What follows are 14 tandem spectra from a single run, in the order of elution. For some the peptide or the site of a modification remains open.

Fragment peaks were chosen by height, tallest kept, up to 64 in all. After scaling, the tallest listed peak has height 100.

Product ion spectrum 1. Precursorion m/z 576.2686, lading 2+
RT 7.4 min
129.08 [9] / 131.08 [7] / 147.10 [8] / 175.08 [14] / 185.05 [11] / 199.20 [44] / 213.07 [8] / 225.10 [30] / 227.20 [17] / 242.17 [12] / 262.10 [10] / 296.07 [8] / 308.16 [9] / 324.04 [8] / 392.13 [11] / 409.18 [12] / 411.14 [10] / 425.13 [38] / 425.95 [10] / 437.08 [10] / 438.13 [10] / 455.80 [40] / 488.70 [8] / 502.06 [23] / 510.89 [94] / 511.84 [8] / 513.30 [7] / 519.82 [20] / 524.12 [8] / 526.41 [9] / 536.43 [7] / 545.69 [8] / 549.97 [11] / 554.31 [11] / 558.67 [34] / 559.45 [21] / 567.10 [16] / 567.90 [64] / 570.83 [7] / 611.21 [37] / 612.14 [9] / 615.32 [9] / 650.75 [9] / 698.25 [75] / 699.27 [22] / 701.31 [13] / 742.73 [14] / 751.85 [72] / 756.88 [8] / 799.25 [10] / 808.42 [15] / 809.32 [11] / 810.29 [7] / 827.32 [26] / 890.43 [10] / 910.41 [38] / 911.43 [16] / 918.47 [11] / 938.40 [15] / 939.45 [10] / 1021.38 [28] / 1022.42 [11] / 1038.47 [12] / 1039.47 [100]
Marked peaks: 698.25 y6, 455.80 y8++, 910.41 y8, 425.13 y3, 611.21 y5, 225.10 b2-NH3, 1021.38 y9-NH3, 827.32 y7, 699.27 y6 isotope, 519.82 y9++, 911.43 y8 isotope, 567.10 precursor-H2O++, 175.08 y1, 242.17 b2, 1038.47 y9, 1022.42 y9-NH3 isotope, 554.31 y4, 425.95 y3 isotope, 890.43 b8, 262.10 y2, 437.08 b4-NH3, 308.16 b3-NH3, 612.14 y5 isotope, 524.12 b5-NH3, 513.30 a5
Suggested sequence: LQT[Dehydrated]ESGEYSR, probability 90%

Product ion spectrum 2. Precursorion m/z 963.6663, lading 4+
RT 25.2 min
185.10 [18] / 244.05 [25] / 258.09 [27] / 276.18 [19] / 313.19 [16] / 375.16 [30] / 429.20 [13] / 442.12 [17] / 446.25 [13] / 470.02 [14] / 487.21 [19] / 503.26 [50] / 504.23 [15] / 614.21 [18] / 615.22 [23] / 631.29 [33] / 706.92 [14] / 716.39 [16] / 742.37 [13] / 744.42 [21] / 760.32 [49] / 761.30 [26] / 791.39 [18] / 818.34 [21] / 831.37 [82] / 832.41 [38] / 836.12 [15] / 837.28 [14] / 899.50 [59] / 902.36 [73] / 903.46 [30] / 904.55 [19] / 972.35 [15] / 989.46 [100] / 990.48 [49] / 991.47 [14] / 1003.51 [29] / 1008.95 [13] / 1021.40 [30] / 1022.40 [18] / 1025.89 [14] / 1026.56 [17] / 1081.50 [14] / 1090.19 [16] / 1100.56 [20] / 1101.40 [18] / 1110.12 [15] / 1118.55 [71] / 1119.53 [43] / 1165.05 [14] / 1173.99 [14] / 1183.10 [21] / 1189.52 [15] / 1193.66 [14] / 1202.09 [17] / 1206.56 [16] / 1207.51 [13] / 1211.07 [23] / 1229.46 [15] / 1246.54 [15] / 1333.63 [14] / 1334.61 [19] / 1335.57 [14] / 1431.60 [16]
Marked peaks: 989.46 y10, 831.37 y8, 902.36 y9, 1118.55 y11 or b20++, 503.26 y5, 760.32 y7, 990.48 y10 isotope, 832.41 y8 isotope, 631.29 y6, 903.46 y9 isotope, 375.16 y3, 1021.40 b9, 258.09 y2-H2O, 761.30 y7 isotope, 1211.07 b22++, 744.42 y15++, 818.34 b7-H2O, 1100.56 y11-H2O, 276.18 y2, 1206.56 b11, 1431.60 b13-H2O or b26++, 1090.19 b19++, 1189.52 b11-NH3, 504.23 y5 isotope, 1246.54 y12, 1333.63 y13, 1025.89 b18++, 446.25 y4, 1207.51 b11 isotope, 742.37 y7-H2O, 429.20 y4-NH3
Suggested sequence: ETPWHGQGQGQDQDQDQDQGQGPSQESAAEQGAVEK picked at isotope +1, probability 85%

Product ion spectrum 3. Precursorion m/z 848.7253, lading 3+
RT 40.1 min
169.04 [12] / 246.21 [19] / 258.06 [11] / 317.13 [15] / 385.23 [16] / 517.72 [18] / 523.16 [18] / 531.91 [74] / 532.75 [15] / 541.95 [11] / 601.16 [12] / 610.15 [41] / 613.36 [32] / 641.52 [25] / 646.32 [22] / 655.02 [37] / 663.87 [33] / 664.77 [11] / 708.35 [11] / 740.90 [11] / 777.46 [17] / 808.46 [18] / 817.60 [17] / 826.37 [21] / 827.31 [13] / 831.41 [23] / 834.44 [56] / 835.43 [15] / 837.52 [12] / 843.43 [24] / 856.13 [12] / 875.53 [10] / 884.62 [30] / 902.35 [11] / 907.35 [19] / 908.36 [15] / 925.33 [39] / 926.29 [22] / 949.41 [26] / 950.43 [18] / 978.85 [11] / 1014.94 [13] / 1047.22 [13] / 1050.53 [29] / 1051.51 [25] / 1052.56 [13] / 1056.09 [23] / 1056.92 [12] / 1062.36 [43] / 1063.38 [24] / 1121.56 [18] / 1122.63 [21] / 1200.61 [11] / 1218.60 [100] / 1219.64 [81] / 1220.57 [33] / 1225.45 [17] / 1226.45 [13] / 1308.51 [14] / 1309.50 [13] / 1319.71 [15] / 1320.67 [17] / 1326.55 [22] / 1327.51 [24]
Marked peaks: 1218.60 y12, 1219.64 y12 isotope, 531.91 b10++, 834.44 y8, 1062.36 b10, 610.15 y12++, 925.33 b9, 655.02 b12-H2O++, 663.87 b12++, 613.36 b11++, 884.62 b17++, 1050.53 y10, 949.41 y9, 1051.51 y10 isotope, 1063.38 b10 isotope, 1056.09 b20-H2O++, 926.29 b9 isotope, 1326.55 b12, 826.37 b8, 246.21 y2, 907.35 b9-H2O, 950.43 y9 isotope, 1121.56 y11, 777.46 y7, 1225.45 b11, 317.13 y3, 835.43 y8 isotope, 1319.71 y13, 1308.51 b12-H2O, 1226.45 b11 isotope, 1309.50 b12-H2O isotope, 827.31 b8 isotope, 856.13 b16++, 978.85 y18++, 258.06 b2, 875.53 b17-H2O++
Suggested sequence: [Formyl]-DNGDGTHTVHYTPATDGPYTVAVK, probability 70%

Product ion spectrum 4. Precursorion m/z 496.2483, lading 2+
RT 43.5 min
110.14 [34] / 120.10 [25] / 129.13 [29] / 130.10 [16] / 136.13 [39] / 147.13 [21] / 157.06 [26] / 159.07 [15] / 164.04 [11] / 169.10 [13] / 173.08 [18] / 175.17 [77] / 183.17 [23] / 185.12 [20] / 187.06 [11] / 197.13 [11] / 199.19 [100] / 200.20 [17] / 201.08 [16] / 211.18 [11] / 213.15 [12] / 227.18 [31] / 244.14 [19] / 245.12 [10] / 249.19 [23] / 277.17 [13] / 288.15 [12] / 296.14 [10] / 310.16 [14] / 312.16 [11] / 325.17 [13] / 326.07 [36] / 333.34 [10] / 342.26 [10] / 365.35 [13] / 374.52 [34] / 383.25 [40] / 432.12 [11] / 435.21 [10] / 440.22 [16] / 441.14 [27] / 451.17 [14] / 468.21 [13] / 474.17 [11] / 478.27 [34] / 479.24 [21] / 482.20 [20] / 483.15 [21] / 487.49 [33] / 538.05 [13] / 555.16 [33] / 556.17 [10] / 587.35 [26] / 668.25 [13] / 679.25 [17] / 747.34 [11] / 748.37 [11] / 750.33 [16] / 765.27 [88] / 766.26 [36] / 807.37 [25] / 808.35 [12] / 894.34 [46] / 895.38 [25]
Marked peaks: 199.19 a2, 765.27 y6, 175.17 y1, 383.25 y6++, 326.07 y2, 766.26 y6 isotope, 487.49 precursor-H2O++, 555.16 y4, 227.18 b2, 441.14 y3, 157.06 y1-H2O, 668.25 y5, 747.34 y6-H2O, 556.17 y4 isotope, 296.14 a3
Suggested sequence: LLPLNDC[Trioxidation]R, probability 90%

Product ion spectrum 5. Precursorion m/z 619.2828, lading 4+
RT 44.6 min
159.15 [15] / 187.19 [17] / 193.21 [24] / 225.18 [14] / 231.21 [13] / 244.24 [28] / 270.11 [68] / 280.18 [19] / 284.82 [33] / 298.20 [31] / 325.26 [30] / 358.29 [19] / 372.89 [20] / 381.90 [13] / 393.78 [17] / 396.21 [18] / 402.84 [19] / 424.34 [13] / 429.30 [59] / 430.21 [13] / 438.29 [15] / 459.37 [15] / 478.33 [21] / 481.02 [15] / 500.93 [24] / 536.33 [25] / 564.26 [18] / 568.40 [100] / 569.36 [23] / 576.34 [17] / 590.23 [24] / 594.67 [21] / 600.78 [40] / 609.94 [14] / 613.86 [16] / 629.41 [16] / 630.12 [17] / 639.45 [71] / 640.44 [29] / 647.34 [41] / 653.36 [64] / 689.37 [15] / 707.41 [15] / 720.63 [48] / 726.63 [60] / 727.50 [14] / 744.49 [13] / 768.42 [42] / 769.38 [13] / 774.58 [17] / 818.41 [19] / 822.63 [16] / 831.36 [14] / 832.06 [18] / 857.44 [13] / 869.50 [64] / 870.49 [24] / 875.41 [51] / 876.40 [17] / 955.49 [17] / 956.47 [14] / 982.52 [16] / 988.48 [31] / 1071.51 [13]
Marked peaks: 429.30 y4, 720.63 y19+++, 647.34 y17+++, 298.20 b2-H2O, 536.33 b4, 478.33 y8++, 818.41 y7, 955.49 y8, 774.58 y13++, 576.34 y5, 689.37 y6, 159.15 immonium W, 831.36 y14++, 956.47 y8 isotope, 430.21 y4 isotope
Suggested sequence: EWGYAS[Dehydrated]HNGPDHWHELFPNAK, probability 35%; alternatively E[Dehydrated]WGYASHNGPDHWHELFPNAK, probability 25%; alternatively EWGYASHNGPD[Dehydrated]HWHELFPNAK, probability 20%
These differ only in where the modification sits.

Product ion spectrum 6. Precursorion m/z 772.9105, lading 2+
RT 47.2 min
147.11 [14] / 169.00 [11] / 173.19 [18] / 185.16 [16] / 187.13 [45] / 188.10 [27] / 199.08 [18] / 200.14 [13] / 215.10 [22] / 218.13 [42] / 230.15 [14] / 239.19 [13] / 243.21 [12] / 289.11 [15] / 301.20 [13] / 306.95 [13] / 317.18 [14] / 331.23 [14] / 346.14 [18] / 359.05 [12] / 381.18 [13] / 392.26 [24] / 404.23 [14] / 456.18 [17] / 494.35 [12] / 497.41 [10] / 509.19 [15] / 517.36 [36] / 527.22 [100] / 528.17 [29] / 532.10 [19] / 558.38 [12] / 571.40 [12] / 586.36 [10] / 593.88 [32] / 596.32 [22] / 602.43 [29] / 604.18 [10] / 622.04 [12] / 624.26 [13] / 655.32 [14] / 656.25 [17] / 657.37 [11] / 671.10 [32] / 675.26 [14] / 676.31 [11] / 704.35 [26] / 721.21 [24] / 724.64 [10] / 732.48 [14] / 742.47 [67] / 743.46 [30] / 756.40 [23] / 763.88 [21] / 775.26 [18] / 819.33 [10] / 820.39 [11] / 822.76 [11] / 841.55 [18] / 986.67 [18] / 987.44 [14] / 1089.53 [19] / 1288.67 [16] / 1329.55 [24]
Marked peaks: 527.22 y5, 742.47 y7, 187.13 b2-H2O, 218.13 y2, 593.88 y11++, 671.10 y13++, 743.46 y7 isotope, 528.17 y5 isotope, 704.35 b7, 763.88 precursor-H2O++, 1089.53 y10, 841.55 y8, 456.18 b5, 331.23 a4, 147.11 y1, 317.18 y3, 558.38 b11++, 359.05 b4
Suggested sequence: FGPGPPC[Trioxidation]VSKPLVAK, probability 85%

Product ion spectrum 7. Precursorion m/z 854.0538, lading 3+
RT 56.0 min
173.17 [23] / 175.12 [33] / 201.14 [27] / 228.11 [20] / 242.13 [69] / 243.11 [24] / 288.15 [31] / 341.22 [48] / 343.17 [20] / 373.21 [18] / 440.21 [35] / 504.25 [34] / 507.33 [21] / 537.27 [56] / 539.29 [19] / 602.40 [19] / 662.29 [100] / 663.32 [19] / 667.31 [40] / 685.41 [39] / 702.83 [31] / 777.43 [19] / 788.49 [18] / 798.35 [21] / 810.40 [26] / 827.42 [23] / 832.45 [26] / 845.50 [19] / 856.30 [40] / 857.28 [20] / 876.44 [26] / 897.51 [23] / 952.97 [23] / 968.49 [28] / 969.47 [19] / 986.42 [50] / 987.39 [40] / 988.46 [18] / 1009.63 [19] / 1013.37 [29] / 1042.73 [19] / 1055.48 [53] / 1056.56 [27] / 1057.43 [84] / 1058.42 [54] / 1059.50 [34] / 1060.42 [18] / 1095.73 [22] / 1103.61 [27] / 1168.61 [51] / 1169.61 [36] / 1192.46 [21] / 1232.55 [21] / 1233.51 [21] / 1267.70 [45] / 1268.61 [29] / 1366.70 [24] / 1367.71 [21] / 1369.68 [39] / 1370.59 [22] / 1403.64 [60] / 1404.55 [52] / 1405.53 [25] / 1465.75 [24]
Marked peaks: none
Suggested sequence: no peptide assigned

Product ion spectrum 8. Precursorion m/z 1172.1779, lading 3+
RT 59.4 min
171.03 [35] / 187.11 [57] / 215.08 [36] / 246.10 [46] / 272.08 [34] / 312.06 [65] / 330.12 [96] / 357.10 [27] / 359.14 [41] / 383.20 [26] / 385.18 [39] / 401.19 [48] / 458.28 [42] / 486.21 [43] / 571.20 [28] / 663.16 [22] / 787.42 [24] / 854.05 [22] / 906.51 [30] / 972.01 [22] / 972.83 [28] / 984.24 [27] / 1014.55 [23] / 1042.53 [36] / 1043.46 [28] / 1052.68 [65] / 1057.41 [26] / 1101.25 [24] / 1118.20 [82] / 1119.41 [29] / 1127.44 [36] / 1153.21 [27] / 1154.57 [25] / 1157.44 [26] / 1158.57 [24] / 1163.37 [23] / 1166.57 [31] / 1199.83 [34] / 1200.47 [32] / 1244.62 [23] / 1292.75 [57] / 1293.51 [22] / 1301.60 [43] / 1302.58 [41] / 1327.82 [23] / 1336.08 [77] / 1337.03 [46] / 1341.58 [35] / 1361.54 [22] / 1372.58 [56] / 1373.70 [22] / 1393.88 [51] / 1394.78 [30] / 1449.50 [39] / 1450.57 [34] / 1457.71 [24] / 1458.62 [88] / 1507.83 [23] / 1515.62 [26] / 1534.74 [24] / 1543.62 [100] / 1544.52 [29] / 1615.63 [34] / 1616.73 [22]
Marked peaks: 1543.62 y28++, 330.12 b3, 1458.62 y26++, 1118.20 y20++, 1052.68 y19++, 312.06 b3-H2O, 187.11 a2, 1372.58 y13, 1393.88 y25++, 246.10 y2, 486.21 b5, 1301.60 y12, 458.28 y4, 1302.58 y12 isotope, 359.14 y3, 215.08 b2, 1042.53 y9, 1199.83 y21++, 1043.46 y9 isotope, 972.83 y18++ or y26+++, 571.20 a6 or y5, 1157.44 y10, 1515.62 y27++, 1534.74 y28-H2O++, 1158.57 y10 isotope, 1244.62 y11, 1616.73 y15, 1373.70 y13 isotope
Suggested sequence: LTDVGIEDSGEYMC[Carbamidomethyl]EAQN[Deamidated]EAGSDHC[Carbamidomethyl]SSIVIVK, probability 40%; alternatively LTDVGIEDSGEYMC[Carbamidomethyl]EAQ[Deamidated]NEAGSDHC[Carbamidomethyl]SSIVIVK, probability 30%
These differ only in where the modification sits.

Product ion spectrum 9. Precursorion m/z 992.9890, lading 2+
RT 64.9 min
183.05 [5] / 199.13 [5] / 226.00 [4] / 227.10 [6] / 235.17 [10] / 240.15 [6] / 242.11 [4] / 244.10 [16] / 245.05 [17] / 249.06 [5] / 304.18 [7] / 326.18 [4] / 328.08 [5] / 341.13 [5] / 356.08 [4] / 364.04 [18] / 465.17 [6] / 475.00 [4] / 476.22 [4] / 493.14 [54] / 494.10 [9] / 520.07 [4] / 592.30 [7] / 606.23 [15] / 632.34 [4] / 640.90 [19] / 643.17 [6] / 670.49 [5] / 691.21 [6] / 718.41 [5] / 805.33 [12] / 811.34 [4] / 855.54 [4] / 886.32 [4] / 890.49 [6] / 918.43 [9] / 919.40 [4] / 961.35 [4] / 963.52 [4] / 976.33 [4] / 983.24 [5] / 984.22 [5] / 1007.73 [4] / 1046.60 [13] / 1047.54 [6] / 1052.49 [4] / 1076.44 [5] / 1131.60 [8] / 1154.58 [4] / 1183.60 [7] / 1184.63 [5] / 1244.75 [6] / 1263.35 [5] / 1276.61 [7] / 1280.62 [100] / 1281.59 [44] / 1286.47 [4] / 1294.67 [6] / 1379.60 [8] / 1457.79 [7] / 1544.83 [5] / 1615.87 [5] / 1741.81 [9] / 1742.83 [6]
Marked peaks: 1280.62 y11, 493.14 b4, 1281.59 y11 isotope, 640.90 y11++, 364.04 b3, 606.23 b5, 1046.60 y9, 805.33 y7, 494.10 b4 isotope, 918.43 y8, 1379.60 y12, 304.18 y2, 1183.60 y10, 592.30 y10++, 465.17 a4, 1047.54 y9 isotope, 249.06 b2, 718.41 y6, 1184.63 y10 isotope, 919.40 y8 isotope, 475.00 b4-H2O, 520.07 y4, 811.34 y14++
Suggested sequence: [Formyl]-GYDELVPHQISVVSEER, probability 90%

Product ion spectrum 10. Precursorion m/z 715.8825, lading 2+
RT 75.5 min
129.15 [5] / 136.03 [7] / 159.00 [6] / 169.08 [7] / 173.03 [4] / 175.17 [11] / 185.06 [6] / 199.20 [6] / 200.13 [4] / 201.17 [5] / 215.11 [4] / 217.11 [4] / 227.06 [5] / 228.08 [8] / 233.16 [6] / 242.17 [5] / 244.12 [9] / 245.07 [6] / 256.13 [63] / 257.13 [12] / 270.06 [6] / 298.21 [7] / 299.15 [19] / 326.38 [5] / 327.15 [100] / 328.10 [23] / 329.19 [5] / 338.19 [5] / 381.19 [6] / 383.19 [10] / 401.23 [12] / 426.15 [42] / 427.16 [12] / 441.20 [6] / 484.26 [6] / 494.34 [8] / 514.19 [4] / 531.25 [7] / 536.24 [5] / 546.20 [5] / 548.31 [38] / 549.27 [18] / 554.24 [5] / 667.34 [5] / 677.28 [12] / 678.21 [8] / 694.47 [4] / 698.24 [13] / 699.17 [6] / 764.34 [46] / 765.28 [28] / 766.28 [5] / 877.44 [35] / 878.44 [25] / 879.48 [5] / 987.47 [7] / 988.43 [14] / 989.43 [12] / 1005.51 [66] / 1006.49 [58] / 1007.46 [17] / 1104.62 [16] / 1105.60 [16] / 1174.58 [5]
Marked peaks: 327.15 b3, 1005.51 y8, 256.13 b2, 764.34 y6, 426.15 b4, 548.31 y4, 877.44 y7, 765.28 y6 isotope, 878.44 y7 isotope, 299.15 a3, 549.27 y4 isotope, 1104.62 y9, 988.43 y8-NH3, 427.16 b4 isotope, 677.28 y5, 175.17 y1, 383.19 y6++, 228.08 a2, 136.03 immonium Y, 987.47 y8-H2O, 531.25 y4-NH3, 667.34 b6, 338.19 y2, 554.24 b5, 536.24 b5-H2O
Suggested sequence: [Formyl]-INAVQISEPLYR, probability 90%

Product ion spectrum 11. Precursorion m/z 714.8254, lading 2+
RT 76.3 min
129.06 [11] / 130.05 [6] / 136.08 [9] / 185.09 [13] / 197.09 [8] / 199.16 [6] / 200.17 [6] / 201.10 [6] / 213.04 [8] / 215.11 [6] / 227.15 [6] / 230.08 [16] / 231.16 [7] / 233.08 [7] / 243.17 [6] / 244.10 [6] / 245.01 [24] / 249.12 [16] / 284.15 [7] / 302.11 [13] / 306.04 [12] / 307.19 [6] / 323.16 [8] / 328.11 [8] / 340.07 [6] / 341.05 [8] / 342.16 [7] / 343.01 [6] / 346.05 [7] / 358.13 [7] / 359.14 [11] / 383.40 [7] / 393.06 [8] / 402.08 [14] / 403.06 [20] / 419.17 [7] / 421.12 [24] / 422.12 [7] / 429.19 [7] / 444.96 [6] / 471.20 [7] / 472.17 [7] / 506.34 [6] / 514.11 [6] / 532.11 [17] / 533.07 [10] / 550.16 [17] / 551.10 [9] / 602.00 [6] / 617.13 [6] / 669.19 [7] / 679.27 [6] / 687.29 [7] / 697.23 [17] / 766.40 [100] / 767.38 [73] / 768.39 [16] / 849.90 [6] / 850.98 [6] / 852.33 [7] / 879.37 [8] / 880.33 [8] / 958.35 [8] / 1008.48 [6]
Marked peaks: 766.40 y6, 421.12 b4, 403.06 b4-H2O, 532.11 b5-H2O, 550.16 b5, 249.12 b2, 306.04 b3, 136.08 immonium Y, 393.06 a4, 879.37 y7, 422.12 b4 isotope, 419.17 y3, 669.19 y5, 506.34 y4, 1008.48 y8
Suggested sequence: [Formyl]-YGGDEIPYSPFR, probability 85%

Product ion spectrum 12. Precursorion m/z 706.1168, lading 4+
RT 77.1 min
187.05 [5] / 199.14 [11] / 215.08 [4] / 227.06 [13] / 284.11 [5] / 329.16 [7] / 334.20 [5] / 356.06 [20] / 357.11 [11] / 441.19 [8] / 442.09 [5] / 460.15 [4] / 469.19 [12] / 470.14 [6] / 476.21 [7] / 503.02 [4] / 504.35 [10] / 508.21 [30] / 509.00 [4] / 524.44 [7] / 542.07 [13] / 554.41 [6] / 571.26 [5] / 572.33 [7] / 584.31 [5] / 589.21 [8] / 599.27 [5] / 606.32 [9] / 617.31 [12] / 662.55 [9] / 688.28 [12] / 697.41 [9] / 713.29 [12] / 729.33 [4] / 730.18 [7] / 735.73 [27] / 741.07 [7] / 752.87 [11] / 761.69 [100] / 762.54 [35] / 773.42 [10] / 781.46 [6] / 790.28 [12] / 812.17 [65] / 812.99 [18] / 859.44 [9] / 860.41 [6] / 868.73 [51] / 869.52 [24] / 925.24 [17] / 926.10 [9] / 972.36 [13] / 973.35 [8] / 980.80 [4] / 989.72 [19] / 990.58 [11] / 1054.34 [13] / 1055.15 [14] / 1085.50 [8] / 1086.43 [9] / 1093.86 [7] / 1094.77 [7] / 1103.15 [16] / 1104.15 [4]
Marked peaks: none
Suggested sequence: none found

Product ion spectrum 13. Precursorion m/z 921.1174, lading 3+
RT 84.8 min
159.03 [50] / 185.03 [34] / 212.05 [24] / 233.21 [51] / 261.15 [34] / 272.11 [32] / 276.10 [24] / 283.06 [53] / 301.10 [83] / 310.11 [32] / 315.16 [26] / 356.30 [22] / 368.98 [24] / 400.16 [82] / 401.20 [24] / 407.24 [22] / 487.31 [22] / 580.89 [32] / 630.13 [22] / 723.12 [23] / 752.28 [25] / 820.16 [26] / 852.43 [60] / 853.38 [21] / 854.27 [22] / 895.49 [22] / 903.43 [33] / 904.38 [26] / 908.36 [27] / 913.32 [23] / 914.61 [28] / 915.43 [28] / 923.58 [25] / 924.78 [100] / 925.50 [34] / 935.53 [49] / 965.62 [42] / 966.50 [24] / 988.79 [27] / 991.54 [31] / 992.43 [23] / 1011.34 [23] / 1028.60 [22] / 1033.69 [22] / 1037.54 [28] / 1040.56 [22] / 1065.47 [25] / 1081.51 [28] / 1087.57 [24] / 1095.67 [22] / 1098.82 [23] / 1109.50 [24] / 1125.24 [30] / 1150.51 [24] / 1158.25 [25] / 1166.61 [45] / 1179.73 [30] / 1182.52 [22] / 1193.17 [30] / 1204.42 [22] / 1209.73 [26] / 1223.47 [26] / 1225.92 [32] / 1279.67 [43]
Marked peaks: 924.78 y17++, 301.10 b3, 400.16 b4, 852.43 y7, 283.06 b3-H2O, 159.03 immonium W, 965.62 y8, 1125.24 y20++, 1179.73 b11, 914.61 b8, 1081.51 y19++, 988.79 y18++, 212.05 b2-H2O, 966.50 y8 isotope, 401.20 b4 isotope, 276.10 y2, 853.38 y7 isotope
Suggested sequence: [Formyl]-NSAVISWKPPADDGGSWITNYVVEK, probability 35%

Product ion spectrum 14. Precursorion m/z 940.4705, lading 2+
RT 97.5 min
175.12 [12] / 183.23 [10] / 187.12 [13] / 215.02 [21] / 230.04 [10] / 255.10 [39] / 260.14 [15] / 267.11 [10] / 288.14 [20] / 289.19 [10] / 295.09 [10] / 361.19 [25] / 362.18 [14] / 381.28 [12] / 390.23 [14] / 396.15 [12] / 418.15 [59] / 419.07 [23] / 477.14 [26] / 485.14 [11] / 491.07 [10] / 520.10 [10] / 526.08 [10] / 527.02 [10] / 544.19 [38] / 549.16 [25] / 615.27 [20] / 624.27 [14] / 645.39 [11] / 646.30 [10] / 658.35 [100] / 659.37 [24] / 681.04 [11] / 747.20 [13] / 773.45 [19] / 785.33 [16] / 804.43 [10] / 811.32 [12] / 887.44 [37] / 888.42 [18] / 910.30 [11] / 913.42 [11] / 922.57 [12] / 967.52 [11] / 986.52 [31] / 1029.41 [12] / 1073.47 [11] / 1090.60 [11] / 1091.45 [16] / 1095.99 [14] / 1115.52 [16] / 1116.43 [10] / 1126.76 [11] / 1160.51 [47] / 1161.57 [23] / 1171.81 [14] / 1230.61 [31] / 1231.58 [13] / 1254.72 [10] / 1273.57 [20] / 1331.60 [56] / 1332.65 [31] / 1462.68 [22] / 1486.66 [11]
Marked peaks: 658.35 y6, 418.15 b3, 1331.60 y12, 255.10 b2, 887.44 y8, 986.52 y9, 1332.65 y12 isotope, 1230.61 y11, 361.19 y3, 549.16 b4, 659.37 y6 isotope, 419.07 b3 isotope, 1462.68 y13, 773.45 y7, 888.42 y8 isotope, 1115.52 y10, 260.14 y2, 390.23 a3, 747.20 b6-H2O, 1231.58 y11 isotope, 1116.43 y10 isotope
Suggested sequence: [Formyl]-ILYMTDEVNDPSLTIK, probability 85%

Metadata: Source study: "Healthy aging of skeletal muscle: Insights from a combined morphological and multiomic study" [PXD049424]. The biological source of the sample is Homo sapiens. The sample: material: skeletal muscle biopsy; clinical group: healthy (no neuromuscular disorder); extract: whole tissue protein lysate, tryptic digest. Enzyme used for proteolysis: trypsin. Fragmentation: HCD; instrument: Orbitrap Fusion Lumos. Expect fragment mass errors of up to 0.5 m/z.